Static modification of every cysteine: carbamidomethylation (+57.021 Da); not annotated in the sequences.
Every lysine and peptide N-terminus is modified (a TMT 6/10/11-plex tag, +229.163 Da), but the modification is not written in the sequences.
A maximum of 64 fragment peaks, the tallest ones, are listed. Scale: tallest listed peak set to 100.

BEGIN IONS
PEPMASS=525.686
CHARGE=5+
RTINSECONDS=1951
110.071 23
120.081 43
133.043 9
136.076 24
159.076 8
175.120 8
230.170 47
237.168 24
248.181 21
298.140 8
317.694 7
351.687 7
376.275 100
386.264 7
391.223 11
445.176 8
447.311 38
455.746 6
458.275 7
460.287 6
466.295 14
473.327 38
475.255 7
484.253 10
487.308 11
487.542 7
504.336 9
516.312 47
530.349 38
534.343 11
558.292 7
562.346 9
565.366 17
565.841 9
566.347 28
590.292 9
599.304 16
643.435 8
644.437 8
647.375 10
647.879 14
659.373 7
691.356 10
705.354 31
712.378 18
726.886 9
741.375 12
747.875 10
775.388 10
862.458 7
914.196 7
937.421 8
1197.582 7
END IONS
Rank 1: VHVSEEGTEPEAM[+15.9949]LQVLGPK [probable, 95%]
Theoretical neutral mass: 2623.3933 Da; Share of listed intensity explained: 49%; From protein: Gelsolin (GSN, P06396); Position in protein: 258-277; Observed mass: 2623.394 Da; Residues whose order the peaks leave open: V1-H2, S4-E5, T8-E9, P10-A12, M13-V16
Fragment ions: 110.071 Imm-H, 159.076 internal GT, 230.170 whole tag, 237.168 y2++, 298.140 internal PEA, 317.694 b4-H2O++, 376.275 y1, 391.223 b5++, 445.176 internal PEAM[+15.9949], 455.746 b6++, 466.295 b2, 473.327 y2, 475.255 b7-H2O++, 484.253 b7++, 530.349 y3, 565.366 b3, 565.841 y8++, 590.292 b9-H2O++, 599.304 b9++, 643.435 y4, 747.875 b12++, 1197.582 b9

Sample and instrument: This one is from Homo sapiens. Recorded for this sample: material: vitreous humor. Proteolytic enzyme: trypsin. Mass spectrometer: Orbitrap Exploris 480. Fragmentation method: HCD.